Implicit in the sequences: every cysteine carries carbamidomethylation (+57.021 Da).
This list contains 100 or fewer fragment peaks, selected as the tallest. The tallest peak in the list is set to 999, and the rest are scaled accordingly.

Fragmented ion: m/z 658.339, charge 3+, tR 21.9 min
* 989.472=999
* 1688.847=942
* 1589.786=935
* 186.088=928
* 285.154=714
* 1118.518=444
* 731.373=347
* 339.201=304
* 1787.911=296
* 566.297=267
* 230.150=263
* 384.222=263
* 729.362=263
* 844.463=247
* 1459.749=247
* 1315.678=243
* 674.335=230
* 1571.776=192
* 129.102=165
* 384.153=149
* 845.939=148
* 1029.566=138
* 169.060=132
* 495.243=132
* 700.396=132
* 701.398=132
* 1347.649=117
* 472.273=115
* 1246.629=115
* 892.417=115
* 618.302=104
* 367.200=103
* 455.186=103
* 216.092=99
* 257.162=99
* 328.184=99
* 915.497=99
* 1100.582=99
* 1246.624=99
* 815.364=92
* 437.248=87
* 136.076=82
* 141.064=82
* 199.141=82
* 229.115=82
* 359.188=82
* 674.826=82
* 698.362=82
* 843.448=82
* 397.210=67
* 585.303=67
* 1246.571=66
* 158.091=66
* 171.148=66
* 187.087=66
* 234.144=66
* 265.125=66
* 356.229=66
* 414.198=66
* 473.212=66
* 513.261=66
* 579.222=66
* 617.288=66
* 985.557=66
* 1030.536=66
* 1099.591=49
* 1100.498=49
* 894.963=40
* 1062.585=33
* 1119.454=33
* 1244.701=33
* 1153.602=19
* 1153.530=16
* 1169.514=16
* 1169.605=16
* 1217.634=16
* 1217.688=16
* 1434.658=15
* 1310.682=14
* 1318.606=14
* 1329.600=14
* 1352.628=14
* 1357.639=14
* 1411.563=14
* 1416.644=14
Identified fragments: 989.472 [y7]; 1688.847 [y13]; 1589.786 [y12]; 186.088 [b2]; 285.154 [b3]; 1118.518 [y8]; 1787.911 [y14]; 566.297 [y4]; 230.150 [int(TK)]; 384.222 [b4]; 729.362 [y5]; 674.335 [y10²⁺]; 1571.776 [y12-H2O]; 169.060 [b2-NH3]; 495.243 [y7²⁺]; 1347.649 [y10]; 472.273 [int(EITK)]; 892.417 [y6]; 367.200 [b4-NH3]; 257.162 [a3]; 1246.624 [y9]; 815.364 [int(PYYEVY)]; 437.248 [y3]; 136.076 [imm Y]; 158.091 [a2]; 356.229 [a4]; 513.261 [b5]; 1100.498 [y8-H2O]
Hits:
* ANVVEITKEPYYEVYR, very high
Modifications: none
Molecular formula: C91H137N21O28
Calculated mass: 1971.9942 Da
Backbone bonds with an ion: 12 of 15

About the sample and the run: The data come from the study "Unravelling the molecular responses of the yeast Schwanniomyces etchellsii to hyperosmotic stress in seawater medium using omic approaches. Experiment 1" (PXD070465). Sample conditions: organism: Schwanniomyces etchellsii; strain: CECT 11406; material: yeast cells. Protease used: trypsin. Instrument for these spectra: TripleTOF 6600+.